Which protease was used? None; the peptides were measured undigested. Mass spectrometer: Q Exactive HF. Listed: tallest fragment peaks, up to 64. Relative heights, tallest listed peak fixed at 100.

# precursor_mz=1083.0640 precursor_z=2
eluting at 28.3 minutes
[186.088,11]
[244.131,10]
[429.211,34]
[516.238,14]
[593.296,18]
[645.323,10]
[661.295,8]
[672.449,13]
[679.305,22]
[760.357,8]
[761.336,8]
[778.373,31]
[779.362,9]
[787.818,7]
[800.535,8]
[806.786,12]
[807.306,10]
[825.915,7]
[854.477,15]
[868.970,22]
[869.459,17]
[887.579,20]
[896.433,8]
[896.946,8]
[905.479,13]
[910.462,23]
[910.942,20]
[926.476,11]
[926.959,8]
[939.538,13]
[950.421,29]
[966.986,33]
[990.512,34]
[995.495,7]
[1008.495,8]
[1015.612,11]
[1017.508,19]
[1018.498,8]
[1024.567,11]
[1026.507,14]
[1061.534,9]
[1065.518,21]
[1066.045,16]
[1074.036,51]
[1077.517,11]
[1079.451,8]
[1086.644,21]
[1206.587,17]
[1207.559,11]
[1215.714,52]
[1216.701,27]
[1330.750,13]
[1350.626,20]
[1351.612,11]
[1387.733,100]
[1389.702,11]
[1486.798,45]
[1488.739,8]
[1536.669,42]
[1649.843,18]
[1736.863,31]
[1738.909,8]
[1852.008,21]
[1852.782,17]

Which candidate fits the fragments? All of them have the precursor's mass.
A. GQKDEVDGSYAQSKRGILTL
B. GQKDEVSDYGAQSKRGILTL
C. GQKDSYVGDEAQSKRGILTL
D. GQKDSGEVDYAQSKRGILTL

C - GQKDSYVGDEAQSKRGILTL. Matched b and y ion counts: 14 for A, 14 for B, 22 for C and 15 for D.

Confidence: 99%
Assignments:
mz,ion
186.088,b2
244.131,int. KD
429.211,b4
516.238,b5
661.295,b6-H2O
672.449,y6
679.305,b6
760.357,b7-H2O
761.336,b7-NH3
778.373,b7
800.535,y7
868.970,y16²⁺
887.579,y8
910.462,b17²⁺
926.476,y17²⁺
950.421,b9
966.986,b18²⁺
990.512,y18²⁺
1008.495,b19-H2O²⁺
1015.612,y9
1017.508,b19²⁺
1079.451,b10
1086.644,y10
1215.714,y11
1330.750,y12
1387.733,y13
1486.798,y14